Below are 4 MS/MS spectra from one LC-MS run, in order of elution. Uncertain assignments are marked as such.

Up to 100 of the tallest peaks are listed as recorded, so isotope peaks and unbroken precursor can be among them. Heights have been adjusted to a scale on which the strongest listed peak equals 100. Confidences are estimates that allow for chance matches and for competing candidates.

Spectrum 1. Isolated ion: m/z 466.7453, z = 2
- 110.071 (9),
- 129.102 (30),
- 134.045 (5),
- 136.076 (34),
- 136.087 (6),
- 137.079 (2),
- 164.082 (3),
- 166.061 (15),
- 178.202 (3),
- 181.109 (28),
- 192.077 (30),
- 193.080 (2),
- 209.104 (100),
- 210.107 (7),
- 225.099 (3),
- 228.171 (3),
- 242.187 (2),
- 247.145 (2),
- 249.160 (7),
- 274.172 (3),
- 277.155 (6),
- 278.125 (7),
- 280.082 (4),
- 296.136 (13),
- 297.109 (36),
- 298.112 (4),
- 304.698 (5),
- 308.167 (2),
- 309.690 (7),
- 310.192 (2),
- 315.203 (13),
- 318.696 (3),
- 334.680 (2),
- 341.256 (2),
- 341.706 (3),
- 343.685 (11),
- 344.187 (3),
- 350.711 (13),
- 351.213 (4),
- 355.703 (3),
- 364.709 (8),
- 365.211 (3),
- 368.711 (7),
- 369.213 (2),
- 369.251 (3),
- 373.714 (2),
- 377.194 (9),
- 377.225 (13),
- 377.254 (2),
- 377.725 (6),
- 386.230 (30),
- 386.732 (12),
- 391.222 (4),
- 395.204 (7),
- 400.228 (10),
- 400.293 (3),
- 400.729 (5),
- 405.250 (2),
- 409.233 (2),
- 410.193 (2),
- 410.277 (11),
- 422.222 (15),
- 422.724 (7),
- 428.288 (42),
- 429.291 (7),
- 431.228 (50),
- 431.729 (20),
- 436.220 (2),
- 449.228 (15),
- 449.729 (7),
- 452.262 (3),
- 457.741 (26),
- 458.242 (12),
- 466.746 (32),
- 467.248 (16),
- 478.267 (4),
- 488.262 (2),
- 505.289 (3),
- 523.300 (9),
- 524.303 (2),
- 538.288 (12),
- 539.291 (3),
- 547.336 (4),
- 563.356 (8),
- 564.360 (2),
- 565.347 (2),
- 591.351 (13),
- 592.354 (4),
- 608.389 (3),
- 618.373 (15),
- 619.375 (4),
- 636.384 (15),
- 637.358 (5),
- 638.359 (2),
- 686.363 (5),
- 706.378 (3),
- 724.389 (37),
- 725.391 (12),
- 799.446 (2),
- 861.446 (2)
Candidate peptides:
- AHSVKIYD - 98%
Peak annotations:
ion	m/z
y1	134.05
y2	297.11
y3	410.19
y4	538.29
y5	637.36
y6	724.39
y7	861.45
y7^2	431.23
b2	209.10
b3	296.14
b4	395.20
b5	523.30
b6	636.38
b6^2	318.70
b7	799.45
b7^2	400.23
y6-H2O	706.38
y7-H2O^2	422.22
b3-H2O	278.13
b4-H2O	377.19
b5-H2O	505.29
b6-H2O	618.37
b6-H2O^2	309.69
b7-H2O^2	391.22
a2	181.11
a6	608.39
precursor-H2O^2	457.74
precursor^2	466.75
int HS	225.10
int VK	228.17
int KI	242.19
int IY-CO	249.16
int IY	277.16
int SVK	315.20
int VKI	341.26
int KIY	405.25
int SVKI	428.29
int HSVK	452.26
Imm-H	110.07
Imm-Y	136.08
Imm-Y iso1	137.08
b2 iso1	210.11
y2 iso1	298.11
b6-H2O^2 iso1	310.19
b7^2 iso1	400.73
y7-H2O^2 iso1	422.72
int SVKI iso1	429.29
y7^2 iso1	431.73
precursor-H2O^2 iso1	458.24
precursor^2 iso1	467.25
b5 iso1	524.30
y4 iso1	539.29
b6-H2O iso1	619.38
y5 iso1	638.36
y6 iso1	725.39

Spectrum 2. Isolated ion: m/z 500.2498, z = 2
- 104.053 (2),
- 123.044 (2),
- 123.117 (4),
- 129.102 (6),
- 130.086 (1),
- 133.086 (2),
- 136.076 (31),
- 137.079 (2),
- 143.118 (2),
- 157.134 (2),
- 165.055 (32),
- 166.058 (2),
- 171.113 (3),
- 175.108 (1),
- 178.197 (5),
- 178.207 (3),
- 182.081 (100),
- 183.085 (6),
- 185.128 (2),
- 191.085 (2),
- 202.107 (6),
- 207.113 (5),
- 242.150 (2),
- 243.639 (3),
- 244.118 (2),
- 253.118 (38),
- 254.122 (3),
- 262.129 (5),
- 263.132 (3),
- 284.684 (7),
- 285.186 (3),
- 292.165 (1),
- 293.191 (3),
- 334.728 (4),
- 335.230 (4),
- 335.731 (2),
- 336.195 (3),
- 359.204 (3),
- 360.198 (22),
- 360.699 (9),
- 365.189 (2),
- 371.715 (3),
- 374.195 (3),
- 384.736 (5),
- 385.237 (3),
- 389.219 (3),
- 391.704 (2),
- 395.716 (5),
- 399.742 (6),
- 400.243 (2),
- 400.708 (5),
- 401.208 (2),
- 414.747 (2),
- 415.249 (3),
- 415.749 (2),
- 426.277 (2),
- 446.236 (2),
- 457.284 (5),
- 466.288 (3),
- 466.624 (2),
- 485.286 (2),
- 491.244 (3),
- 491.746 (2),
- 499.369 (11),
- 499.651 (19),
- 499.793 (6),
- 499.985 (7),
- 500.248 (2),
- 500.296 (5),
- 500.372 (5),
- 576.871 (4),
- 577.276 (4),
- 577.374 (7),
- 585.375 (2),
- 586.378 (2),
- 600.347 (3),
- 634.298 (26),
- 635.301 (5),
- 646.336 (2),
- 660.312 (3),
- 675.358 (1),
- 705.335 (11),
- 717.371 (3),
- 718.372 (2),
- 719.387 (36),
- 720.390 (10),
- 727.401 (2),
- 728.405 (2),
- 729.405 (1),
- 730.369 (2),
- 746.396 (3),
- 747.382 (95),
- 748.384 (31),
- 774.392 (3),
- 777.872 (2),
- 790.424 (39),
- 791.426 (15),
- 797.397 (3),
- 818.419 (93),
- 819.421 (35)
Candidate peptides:
- TTRSMGLAY - 95%
Peak annotations:
ion	m/z
y1	182.08
y2	253.12
y7	797.40
b3	359.20
b4	446.24
b5	577.28
b6	634.30
b7	747.38
b7^2	374.20
b8	818.42
b7-H2O^2	365.19
b8-H2O^2	400.71
a2	175.11
a7	719.39
a8	790.42
precursor-H2O^2	491.24
precursor^2	500.25
int GL-CO	143.12
int LA-CO	157.13
int GL	171.11
int LA	185.13
int GLA	242.15
Imm-M	104.05
Imm-Y	136.08
Imm-Y iso1	137.08
y1 iso1	183.09
y2 iso1	254.12
b8-H2O^2 iso1	401.21
precursor-H2O^2 iso1	491.75
b6 iso1	635.30
a7 iso1	720.39
b7 iso1	748.38
a8 iso1	791.43
b8 iso1	819.42

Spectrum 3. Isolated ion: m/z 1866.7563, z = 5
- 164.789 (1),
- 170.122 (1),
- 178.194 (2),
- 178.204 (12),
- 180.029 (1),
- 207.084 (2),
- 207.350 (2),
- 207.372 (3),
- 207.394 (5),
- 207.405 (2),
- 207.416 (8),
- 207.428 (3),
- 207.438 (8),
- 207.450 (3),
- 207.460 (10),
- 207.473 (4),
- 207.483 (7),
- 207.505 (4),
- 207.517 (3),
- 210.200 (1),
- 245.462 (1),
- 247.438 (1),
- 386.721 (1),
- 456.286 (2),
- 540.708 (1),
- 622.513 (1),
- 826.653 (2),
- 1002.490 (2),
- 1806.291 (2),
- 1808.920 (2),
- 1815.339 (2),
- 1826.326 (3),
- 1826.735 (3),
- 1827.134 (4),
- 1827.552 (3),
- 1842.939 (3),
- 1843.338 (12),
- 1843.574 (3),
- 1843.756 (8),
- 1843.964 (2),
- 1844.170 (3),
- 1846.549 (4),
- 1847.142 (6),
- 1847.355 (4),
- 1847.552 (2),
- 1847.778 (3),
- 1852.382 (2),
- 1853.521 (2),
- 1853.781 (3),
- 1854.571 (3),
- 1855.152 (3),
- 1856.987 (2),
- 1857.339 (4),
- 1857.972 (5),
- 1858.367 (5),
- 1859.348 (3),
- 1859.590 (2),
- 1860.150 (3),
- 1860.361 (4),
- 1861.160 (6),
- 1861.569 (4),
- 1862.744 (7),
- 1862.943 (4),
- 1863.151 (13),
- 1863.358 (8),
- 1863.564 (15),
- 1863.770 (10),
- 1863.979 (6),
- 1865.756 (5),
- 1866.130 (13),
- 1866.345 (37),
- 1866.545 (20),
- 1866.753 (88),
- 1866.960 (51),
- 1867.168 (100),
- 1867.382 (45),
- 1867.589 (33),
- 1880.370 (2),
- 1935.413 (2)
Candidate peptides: unassigned

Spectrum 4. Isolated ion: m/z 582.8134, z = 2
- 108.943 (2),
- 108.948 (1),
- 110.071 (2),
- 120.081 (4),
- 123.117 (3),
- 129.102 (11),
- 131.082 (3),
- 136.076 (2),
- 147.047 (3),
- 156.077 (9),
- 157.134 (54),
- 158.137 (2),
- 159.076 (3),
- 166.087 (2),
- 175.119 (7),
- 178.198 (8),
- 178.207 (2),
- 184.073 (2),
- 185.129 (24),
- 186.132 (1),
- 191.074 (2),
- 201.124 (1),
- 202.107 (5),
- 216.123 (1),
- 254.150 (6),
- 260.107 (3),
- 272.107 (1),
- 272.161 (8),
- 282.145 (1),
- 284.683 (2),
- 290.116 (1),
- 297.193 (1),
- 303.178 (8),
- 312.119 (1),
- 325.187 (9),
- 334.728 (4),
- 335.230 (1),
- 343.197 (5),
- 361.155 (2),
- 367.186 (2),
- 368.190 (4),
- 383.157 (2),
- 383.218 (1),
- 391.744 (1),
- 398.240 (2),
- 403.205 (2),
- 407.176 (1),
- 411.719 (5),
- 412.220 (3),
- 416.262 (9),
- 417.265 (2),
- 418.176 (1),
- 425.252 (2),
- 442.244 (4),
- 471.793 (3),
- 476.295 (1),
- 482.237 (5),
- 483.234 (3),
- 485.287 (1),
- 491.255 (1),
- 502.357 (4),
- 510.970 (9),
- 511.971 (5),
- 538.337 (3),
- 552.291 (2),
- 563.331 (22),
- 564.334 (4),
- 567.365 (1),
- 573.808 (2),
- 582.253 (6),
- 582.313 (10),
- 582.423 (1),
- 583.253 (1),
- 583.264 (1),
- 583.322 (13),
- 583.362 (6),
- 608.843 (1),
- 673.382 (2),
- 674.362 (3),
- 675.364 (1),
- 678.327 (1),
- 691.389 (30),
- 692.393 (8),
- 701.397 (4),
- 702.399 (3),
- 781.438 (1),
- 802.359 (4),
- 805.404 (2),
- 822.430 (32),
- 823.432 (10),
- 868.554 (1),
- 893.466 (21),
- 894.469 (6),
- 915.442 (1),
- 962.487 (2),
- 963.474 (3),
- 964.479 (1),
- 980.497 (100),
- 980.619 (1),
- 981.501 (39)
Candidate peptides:
- AISAMQFIQR - 99%
Peak annotations:
ion	m/z
y1	175.12
y2	303.18
y3	416.26
y4	563.33
y5	691.39
y6	822.43
y6^2	411.72
y7	893.47
y8	980.50
b2	185.13
b3	272.16
b4	343.20
y5-NH3	674.36
y6-NH3	805.40
y6-NH3^2	403.21
y8-H2O	962.49
y8-NH3	963.47
y8-NH3^2	482.24
b3-H2O	254.15
b4-H2O	325.19
a2	157.13
precursor-H2O^2	573.81
int SA-CO	131.08
int SA	159.08
int IS	201.12
int MQ	260.11
int SAM-H2O	272.11
int SAM	290.12
int MQF	407.18
int SAMQ	418.18
Imm-F	120.08
a2 iso1	158.14
b2 iso1	186.13
y6^2 iso1	412.22
y3 iso1	417.27
y4 iso1	564.33
y5-NH3 iso1	675.36
y5 iso1	692.39
y6 iso1	823.43
y7 iso1	894.47
y8-NH3 iso1	964.48
y8 iso1	981.50

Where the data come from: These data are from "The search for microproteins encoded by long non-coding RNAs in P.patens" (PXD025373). The sample material stems from Physcomitrium patens. Sample details: material: gametophore; extract: endogenous peptides. Sample preparation did not include digestion with a protease. Which instrument and fragmentation? Q Exactive HF and HCD.